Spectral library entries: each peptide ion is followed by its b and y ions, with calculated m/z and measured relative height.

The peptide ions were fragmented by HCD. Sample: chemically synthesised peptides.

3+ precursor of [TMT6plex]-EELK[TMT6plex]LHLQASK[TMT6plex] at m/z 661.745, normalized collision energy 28
(775.488,1%) [y5]
(725.445,2%) [b8 2+]
(661.416,100%) [b7 2+]
(604.874,5%) [b6 2+]
(536.344,1%) [b5 2+]

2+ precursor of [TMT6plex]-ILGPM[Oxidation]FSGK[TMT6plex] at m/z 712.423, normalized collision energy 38
(1081.591,4%) [y8]
(968.507,4%) [y7]
(911.486,2%) [y6]
(904.516,29%) [b6]
(667.398,14%) [y4]
(541.299,1%) [y8 2+]
(520.329,21%) [y3]
(513.360,34%) [b3]
(456.338,49%) [b2]
(456.247,4%) [y6 2+]
(433.297,22%) [y2]
(376.276,15%) [y1]
(343.254,100%) [b1]

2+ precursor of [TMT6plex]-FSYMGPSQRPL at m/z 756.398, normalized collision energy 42
(1283.640,11%) [b9]
(1135.556,19%) [y10]
(1127.539,11%) [b8]
(1048.524,11%) [y9]
(999.481,9%) [b7]
(885.461,16%) [y8]
(815.396,74%) [b5]
(758.374,54%) [b4]
(754.421,22%) [y7]
(697.399,11%) [y6]
(642.324,5%) [b9 2+]
(627.334,100%) [b3]
(600.346,20%) [y5]
(513.314,12%) [y4]
(464.271,84%) [b2]
(385.256,15%) [y3]
(377.239,85%) [b1]
(229.155,81%) [y2]
(132.102,5%) [y1]

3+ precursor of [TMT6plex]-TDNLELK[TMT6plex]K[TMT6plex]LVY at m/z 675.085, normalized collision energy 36
(1350.876,5%) [y7]
(1221.833,8%) [y6]
(1108.749,13%) [y5]
(915.498,19%) [b6]
(847.019,26%) [y10 2+]
(815.511,5%) [b8 2+]
(802.414,64%) [b5]
(789.505,75%) [y9 2+]
(751.492,36%) [y4]
(732.484,14%) [y8 2+]
(673.372,30%) [b4]
(636.882,34%) [b7 2+]
(611.420,57%) [y6 2+]
(560.288,42%) [b3]
(554.878,9%) [y5 2+]
(446.245,100%) [b2]
(331.218,19%) [b1]
(182.081,8%) [y1]